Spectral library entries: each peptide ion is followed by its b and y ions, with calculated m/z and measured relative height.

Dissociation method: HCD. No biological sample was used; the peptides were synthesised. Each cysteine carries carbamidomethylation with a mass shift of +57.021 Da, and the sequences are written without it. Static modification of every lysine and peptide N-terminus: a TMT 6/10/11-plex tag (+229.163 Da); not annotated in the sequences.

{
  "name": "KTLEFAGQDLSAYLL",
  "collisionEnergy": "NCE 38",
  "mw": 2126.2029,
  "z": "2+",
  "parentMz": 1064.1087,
  "peak_list": {"245.186": [60, "y2"], "587.428": [80, "b1"], "603.368": [90, "b7++"], "667.398": [160, "b8++"], "688.476": [30, "b2"], "724.911": [999, "b9++"], "781.453": [160, "b10++"], "801.560": [30, "b3"], "824.969": [130, "b11++"], "860.488": [30, "b12++"], "930.602": [80, "b4"], "1077.671": [50, "b5"], "1148.708": [40, "b6"], "1205.729": [30, "b7"], "1333.788": [10, "b8"], "1448.815": [20, "b9"]}
}

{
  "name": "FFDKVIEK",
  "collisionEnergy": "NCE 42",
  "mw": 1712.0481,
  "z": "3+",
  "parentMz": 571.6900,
  "peak_list": {"376.276": [729, "y1"], "377.239": [519, "b1"], "498.800": [340, "b4++"], "505.318": [579, "y2"], "524.307": [180, "b2"], "537.868": [909, "y5++"], "548.334": [330, "b5++"], "595.381": [130, "y6++"], "604.876": [210, "b6++"], "618.402": [629, "y3"], "639.334": [999, "b3"], "668.916": [280, "y7++"], "669.397": [330, "b7++"], "717.471": [340, "y4"], "996.592": [40, "b4"], "1095.660": [50, "b5"], "1208.744": [30, "b6"]}
}

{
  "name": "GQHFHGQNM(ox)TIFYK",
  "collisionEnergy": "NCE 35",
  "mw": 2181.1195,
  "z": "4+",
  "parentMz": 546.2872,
  "peak_list": {"270.173": [30, "y2++"], "276.658": [20, "b3++"], "341.177": [10, "b7+++"], "343.707": [30, "y3++"], "350.192": [30, "b4++"], "376.276": [519, "y1"], "379.191": [140, "b8+++"], "415.250": [30, "b2"], "418.722": [80, "b5++"], "428.203": [180, "b9+++"], "461.886": [40, "b10+++"], "511.262": [140, "b7++"], "539.339": [609, "y2"], "552.309": [100, "b3"], "568.283": [639, "b8++"], "641.801": [240, "b9++"], "686.407": [999, "y3"], "692.325": [130, "b10++"], "699.378": [90, "b4"], "748.867": [40, "b11++"], "799.492": [60, "y4"], "836.436": [60, "b5"], "893.458": [20, "b6"], "900.539": [10, "y5"]}
}

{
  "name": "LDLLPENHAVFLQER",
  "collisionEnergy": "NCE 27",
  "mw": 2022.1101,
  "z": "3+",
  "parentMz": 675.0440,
  "peak_list": {"175.119": [120, "y1"], "304.162": [30, "y2"], "343.254": [20, "b1"], "432.220": [70, "y3"], "458.281": [130, "b2"], "500.272": [330, "y8++"], "545.304": [100, "y4"], "557.294": [360, "y9++"], "571.365": [150, "b3"], "581.327": [799, "b8++"], "616.845": [999, "b9++"], "621.815": [10, "y10++"], "666.380": [579, "b10++"], "670.341": [589, "y11++"], "684.449": [629, "b4"], "692.373": [480, "y5"], "726.883": [30, "y12++"], "739.914": [130, "b11++"], "783.425": [50, "y13++"], "791.441": [649, "y6"], "796.456": [60, "b12++"], "840.939": [20, "y14++"], "860.485": [30, "b13++"], "862.478": [509, "y7"], "910.545": [180, "b6"], "925.006": [50, "b14++"], "999.537": [70, "y8"], "1024.588": [210, "b7"], "1113.580": [30, "y9"], "1339.675": [20, "y11"]}
}